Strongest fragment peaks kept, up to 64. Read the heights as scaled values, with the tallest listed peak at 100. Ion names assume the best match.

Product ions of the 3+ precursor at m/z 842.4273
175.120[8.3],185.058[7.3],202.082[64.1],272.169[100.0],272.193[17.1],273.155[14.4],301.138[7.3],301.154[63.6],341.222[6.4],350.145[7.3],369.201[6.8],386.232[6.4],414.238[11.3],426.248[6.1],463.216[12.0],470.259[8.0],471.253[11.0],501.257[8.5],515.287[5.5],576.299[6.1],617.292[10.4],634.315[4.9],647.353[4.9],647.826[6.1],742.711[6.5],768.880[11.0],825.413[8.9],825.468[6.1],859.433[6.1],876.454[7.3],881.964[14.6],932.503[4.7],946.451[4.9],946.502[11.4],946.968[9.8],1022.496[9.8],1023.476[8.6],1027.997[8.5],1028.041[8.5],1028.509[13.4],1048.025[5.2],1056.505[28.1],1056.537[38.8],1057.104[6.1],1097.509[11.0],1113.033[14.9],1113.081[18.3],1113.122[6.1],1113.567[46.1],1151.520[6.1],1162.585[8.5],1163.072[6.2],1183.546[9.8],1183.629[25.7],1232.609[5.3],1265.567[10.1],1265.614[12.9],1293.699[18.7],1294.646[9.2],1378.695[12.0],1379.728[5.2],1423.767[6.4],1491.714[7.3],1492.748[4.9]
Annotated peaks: y1 +R at 175.120, y2 +P at 272.169, y4 +KD at 515.287, y6 +FY at 825.413, y9 +TGN at 1097.509, y11 +PV at 1293.699, y11^2 at 647.353, y13^2 +NE at 768.880, y15^2 +LI at 881.964, y16^2 +E at 946.502, y17^2 +Y at 1027.997, y18^2 +G at 1056.537, y19^2 +I at 1113.081, y20^2 +V at 1162.585, b2 +SN at 202.082, b3 +V at 301.154, b4 +I at 414.238, b5 +G at 471.253, b6 +Y at 634.315, b8 +EL at 876.454, b11 +INE at 1232.609, y3-H2O at 369.201, y18-NH3^2 at 1048.025, b2-NH3 at 185.058, b6-NH3 at 617.292, b8-NH3 at 859.433, a3 at 273.155, LIN internal at 341.222, IGYE internal at 463.216, ELIN internal at 470.259, y17^2 13C at 1028.509, y19^2 13C at 1113.567, y20^2 13C at 1163.072
Best match: SNVIGYELINEPVTGNFYKDPR [secure, 99%]
Chemical formula: C114H173N29O36; Theoretical neutral mass: 2524.2598 Da; Explained intensity: 67%; Cleavages seen: 14 of 21

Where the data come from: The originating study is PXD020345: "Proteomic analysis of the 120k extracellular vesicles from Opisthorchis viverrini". Species: Opisthorchis viverrini. The sample: material: 120k extracellular vesicles from adult worm excretory/secretory products; medium: RPMI 1640 with 1% glucose; extract: intravesicular cargo proteins (sonication release); fraction: gel slice 2. Proteolysis was carried out with trypsin. Recorded on TripleTOF 6600.